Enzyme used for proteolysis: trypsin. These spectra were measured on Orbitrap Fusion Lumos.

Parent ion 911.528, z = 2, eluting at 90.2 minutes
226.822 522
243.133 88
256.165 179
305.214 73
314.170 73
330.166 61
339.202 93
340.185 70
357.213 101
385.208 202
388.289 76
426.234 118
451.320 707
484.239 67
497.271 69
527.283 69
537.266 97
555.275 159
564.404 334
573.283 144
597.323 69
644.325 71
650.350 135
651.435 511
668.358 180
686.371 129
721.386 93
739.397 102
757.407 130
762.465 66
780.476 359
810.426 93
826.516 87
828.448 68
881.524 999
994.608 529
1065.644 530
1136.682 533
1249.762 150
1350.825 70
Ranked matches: {"AALESTLAAITESLK[TMTpro]": "firm"}
Modifications: a TMTpro tag on K15
Molecular formula: C74[13C]7H141N17[15N]2O27
Theoretical neutral mass: 1821.0420 Da
Share of listed intensity explained: 80%
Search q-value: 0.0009
Residues whose order the peaks leave open: A1-L3
Fragment ions:
226.822 522 unknown
243.133 88 internal LE
256.165 179 b_3
305.214 73 whole tag
314.170 73 internal ALE
330.166 61 internal LES
339.202 93 unknown
340.185 70 unknown
357.213 101 a_4
385.208 202 b_4
388.289 76 unknown
426.234 118 unknown
451.320 707 y_1
484.239 67 unknown
497.271 69 unknown
527.283 69 unknown
537.266 97 unknown
555.275 159 b_6-H2O
564.404 334 y_2
573.283 144 b_6
597.323 69 unknown
644.325 71 unknown
650.350 135 unknown
651.435 511 y_3
668.358 180 b_7-H2O
686.371 129 b_7
721.386 93 unknown
739.397 102 b_8-H2O
757.407 130 b_8
762.465 66 y_4-H2O
780.476 359 y_4
810.426 93 b_9-H2O
826.516 87 unknown
828.448 68 b_9
881.524 999 y_5
994.608 529 y_6
1065.644 530 y_7
1136.682 533 y_8
1249.762 150 y_9
1350.825 70 y_10